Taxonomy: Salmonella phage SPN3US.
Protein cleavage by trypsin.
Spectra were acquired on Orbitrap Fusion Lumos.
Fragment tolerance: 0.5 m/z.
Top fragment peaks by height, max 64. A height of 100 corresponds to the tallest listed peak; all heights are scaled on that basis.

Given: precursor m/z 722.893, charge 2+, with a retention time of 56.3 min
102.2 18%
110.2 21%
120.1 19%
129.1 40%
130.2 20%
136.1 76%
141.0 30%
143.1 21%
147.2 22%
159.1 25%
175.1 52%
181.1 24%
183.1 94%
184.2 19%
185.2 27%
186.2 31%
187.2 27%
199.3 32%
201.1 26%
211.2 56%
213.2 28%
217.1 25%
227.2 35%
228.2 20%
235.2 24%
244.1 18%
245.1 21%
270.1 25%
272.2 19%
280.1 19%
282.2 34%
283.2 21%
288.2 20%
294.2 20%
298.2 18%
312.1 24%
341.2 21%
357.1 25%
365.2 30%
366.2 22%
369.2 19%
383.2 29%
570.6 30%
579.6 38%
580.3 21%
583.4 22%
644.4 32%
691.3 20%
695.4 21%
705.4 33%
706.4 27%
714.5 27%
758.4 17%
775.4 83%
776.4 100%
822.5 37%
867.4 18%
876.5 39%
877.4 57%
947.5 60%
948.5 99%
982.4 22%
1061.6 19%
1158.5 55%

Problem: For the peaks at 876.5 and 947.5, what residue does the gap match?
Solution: Delta = 71.0; match: alanine (A) (residue mass 71.0).

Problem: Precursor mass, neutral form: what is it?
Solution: (m/z − 1.00728) × 2 = 1443.771 Da.

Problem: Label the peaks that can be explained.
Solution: 175.1 = y1 | 775.4 = y6 | 876.5 = y7 | 947.5 = y8 | 579.6 = y10^2 | 159.1 = b2 | 288.2 = b3 | 758.4 = y6-NH3 | 141.0 = b2-H2O | 270.1 = b3-H2O | 357.1 = a4 | 136.1 = imm. Y

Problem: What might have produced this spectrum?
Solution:
- GTEPIATPVYLQR (99%)

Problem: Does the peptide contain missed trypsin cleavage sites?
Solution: None present.

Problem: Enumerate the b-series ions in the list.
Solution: b2 and b3.